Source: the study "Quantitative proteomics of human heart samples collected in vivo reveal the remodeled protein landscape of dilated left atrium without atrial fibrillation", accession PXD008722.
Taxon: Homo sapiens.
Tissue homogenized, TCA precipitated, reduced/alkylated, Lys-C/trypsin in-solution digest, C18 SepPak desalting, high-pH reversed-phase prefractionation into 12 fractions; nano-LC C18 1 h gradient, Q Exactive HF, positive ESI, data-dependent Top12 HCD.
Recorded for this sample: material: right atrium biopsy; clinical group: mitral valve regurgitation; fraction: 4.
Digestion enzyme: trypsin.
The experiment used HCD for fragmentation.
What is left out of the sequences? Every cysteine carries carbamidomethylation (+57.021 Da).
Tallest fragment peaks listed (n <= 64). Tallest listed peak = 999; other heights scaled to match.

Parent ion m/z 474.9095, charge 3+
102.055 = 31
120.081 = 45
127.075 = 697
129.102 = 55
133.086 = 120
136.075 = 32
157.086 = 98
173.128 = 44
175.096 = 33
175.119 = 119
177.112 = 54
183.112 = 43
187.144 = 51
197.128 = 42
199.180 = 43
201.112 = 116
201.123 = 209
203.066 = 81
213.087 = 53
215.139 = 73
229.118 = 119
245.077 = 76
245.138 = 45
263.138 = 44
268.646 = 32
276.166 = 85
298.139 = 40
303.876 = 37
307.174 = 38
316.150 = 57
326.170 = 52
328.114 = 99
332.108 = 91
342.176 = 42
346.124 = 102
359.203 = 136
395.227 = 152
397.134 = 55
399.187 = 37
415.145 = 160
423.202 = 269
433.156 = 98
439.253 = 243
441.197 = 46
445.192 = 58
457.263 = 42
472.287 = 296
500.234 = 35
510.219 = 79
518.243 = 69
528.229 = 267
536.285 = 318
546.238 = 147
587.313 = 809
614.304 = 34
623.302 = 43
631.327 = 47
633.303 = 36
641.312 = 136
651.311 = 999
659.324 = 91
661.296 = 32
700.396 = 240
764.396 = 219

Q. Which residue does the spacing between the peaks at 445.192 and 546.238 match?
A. Spacing 101.046 -> threonine (T), residue mass 101.048.

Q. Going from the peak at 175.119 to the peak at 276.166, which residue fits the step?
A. With a residue mass of 101.048, threonine (T) matches the gap of 101.047.

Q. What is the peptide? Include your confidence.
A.
* LSDETLIDIM(+15.99)TR (confidence 99%)

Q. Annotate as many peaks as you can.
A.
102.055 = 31 [E immonium]
120.081 = 45 [?]
127.075 = 697 [?]
129.102 = 55 [?]
133.086 = 120 [?]
136.075 = 32 [?]
157.086 = 98 [?]
173.128 = 44 [a2]
175.096 = 33 [?]
175.119 = 119 [y1]
177.112 = 54 [?]
183.112 = 43 [b2-H2O]
187.144 = 51 [int. TL-CO]
197.128 = 42 [int. TL-H2O]
199.180 = 43 [?]
201.112 = 116 [?]
201.123 = 209 [b2]
203.066 = 81 [int. SD]
213.087 = 53 [?]
215.139 = 73 [int. TL]
229.118 = 119 [int. ID]
245.077 = 76 [int. DE]
245.138 = 45 [?]
263.138 = 44 [?]
268.646 = 32 [y4++]
276.166 = 85 [y2]
298.139 = 40 [b3-H2O]
303.876 = 37 [?]
307.174 = 38 [?]
316.150 = 57 [b3]
326.170 = 52 [?]
328.114 = 99 [int. DET-H2O]
332.108 = 91 [int. SDE]
342.176 = 42 [?]
346.124 = 102 [int. DET]
359.203 = 136 [y3-CH4SO]
395.227 = 152 [?]
397.134 = 55 [?]
399.187 = 37 [?]
415.145 = 160 [?]
423.202 = 269 [y3]
433.156 = 98 [int. SDET]
439.253 = 243 [?]
441.197 = 46 [?]
445.192 = 58 [b4]
457.263 = 42 [int. ETLI]
472.287 = 296 [y4-CH4SO]
500.234 = 35 [?]
510.219 = 79 [?]
518.243 = 69 [a5]
528.229 = 267 [b5-H2O]
536.285 = 318 [y4]
546.238 = 147 [b5]
587.313 = 809 [y5-CH4SO]
614.304 = 34 [?]
623.302 = 43 [?]
631.327 = 47 [a6]
633.303 = 36 [y5-H2O]
641.312 = 136 [b6-H2O]
651.311 = 999 [y5]
659.324 = 91 [b6]
661.296 = 32 [?]
700.396 = 240 [y6-CH4SO]
764.396 = 219 [y6]